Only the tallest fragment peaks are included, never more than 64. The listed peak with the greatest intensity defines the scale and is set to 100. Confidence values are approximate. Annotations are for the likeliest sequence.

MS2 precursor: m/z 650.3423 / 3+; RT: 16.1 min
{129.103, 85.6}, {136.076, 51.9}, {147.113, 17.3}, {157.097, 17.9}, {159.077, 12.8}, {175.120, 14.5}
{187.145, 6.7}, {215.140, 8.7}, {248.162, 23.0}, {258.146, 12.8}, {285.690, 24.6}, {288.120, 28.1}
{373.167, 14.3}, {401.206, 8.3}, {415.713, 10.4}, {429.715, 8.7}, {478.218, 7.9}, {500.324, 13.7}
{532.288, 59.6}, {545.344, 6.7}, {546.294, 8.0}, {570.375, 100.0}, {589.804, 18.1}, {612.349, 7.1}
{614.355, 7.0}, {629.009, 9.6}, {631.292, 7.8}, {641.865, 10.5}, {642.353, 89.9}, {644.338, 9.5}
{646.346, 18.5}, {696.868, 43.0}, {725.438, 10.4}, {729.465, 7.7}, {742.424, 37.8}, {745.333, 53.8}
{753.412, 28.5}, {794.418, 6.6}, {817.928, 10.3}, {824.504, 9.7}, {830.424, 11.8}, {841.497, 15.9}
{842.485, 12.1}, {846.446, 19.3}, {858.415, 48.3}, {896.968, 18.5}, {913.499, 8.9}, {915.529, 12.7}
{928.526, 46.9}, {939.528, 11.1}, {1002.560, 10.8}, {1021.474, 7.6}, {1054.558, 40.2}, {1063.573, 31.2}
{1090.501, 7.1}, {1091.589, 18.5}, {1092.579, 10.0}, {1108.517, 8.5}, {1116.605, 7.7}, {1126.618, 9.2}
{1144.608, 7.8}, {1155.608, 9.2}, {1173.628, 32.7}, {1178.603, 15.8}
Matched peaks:
ion	m/z
y(1)	175.120
y(5)	570.375
y(5) 2+	285.690
y(7)	742.424
y(8)	841.497
y(9)	928.526
y(10)	1091.589
y(10) 2+	546.294
b(5)	631.292
b(6)	745.333
b(6) 2+	373.167
b(7)	858.415
b(7) 2+	429.715
b(8)	1021.474
b(9)	1108.517
b(7)-CH4SO	794.418
b(9)-H2O	1090.501
a(7)	830.424
prec-CH4SO 3+	629.009
prec-H2O 3+	644.338
Y immonium	136.076
Peptide call: M(ox)RPTENIYSVGDPGKIR, 0.70
Measured neutral mass: 1948.005 Da

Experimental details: Taxon: Acididesulfobacillus acetoxydans. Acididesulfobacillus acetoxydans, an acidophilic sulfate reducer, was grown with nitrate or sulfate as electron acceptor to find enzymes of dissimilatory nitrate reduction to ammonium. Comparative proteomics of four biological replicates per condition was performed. Experimental condition: strain: DSM 29876; material: cells; medium: anoxic basal medium with glycerol and yeast extract; time: mid-exponential phase; treatment: nitrate as electron acceptor (20 mM nitrate). Digestion enzyme: trypsin. Spectra were acquired by HCD fragmentation; the instrument was Orbitrap Exploris 480.